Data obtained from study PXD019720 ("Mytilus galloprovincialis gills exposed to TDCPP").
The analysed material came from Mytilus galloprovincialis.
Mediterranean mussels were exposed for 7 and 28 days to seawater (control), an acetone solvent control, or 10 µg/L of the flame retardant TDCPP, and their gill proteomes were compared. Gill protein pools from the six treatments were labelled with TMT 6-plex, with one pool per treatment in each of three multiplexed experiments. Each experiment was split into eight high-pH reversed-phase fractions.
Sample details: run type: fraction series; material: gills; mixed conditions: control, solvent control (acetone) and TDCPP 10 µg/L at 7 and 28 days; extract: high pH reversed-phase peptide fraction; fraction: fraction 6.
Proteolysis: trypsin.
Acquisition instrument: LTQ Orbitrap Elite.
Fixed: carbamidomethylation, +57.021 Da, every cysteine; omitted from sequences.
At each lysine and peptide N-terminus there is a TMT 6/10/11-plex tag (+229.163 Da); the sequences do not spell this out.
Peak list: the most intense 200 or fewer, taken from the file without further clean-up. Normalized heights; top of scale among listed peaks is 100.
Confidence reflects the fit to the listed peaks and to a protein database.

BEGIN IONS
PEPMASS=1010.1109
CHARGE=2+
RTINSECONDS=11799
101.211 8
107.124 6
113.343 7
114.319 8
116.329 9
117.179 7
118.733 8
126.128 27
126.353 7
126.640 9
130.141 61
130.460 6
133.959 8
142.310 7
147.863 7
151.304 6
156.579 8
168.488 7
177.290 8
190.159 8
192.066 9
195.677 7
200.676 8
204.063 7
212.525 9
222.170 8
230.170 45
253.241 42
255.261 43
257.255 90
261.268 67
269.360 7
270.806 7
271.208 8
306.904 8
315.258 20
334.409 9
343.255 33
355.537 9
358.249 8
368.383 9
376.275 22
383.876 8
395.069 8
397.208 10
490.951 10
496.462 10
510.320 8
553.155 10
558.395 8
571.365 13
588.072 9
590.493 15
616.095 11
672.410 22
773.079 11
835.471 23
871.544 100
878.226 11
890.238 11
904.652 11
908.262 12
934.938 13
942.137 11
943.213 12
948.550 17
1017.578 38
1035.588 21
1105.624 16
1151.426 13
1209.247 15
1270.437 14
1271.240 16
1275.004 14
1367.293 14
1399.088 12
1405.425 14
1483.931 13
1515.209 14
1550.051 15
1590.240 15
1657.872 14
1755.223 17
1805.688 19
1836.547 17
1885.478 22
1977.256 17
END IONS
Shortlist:
#1 IVETYISIPGLEVK: 0.99
Elemental formula: C89[13C]8H161N17[15N]2O26
Monoisotopic mass: 2018.2069 Da
Precursor mass error: +0.2 ppm
Share of listed intensity explained: 32%
Protein match: CS domain-containing protein (MGAL_10B087262, A0A8B6DHH4)
Peak annotations: 376.28 y1, 871.54 y6, 343.26 b1, 571.37 b3, 672.41 b4, 835.47 b5, 948.55 b6, 1035.59 b7, 1017.58 b7-H2O, 315.26 a1, 397.21 int(PGLE), 230.17 tag ion, 126.13 reporter, 130.14 reporter